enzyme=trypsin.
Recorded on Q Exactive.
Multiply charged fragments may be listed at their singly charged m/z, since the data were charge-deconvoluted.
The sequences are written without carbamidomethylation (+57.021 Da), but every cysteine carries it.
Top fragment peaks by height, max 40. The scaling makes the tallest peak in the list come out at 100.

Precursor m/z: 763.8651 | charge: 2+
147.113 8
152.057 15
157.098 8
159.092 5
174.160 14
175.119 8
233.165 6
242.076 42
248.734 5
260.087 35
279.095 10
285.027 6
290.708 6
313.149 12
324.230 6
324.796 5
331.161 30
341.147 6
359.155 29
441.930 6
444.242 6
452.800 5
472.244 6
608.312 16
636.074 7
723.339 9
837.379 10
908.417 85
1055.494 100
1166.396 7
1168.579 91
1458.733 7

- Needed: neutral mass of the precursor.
  Mass (neutral) 1525.716 Da, computed as (m/z − 1.00728) × 2.

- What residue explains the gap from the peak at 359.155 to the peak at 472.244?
  A gap of 113.089 fits leucine or isoleucine (L/I), residue mass 113.084.

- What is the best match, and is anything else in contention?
  N(+0.98)SGVLFANDANFTR, probability 0.98

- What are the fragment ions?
  157.098  internal GV
175.119  y_1
242.076  b_3-H2O
260.087  b_3
331.161  a_4
341.147  b_4-H2O
359.155  b_4
444.242  a_5
472.244  b_5
608.312  y_5
723.339  y_6
837.379  y_7
908.417  y_8
1055.494  y_9
1168.579  y_10

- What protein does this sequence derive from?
  26S rRNA (cytosine-C(5))-methyltransferase nsun-1 (nsun-1, Q9TYV5), residues 329 to 342.

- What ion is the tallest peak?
  m/z 1055.494 = y_9; the last 9 residues (FANDANFTR), charge 1+.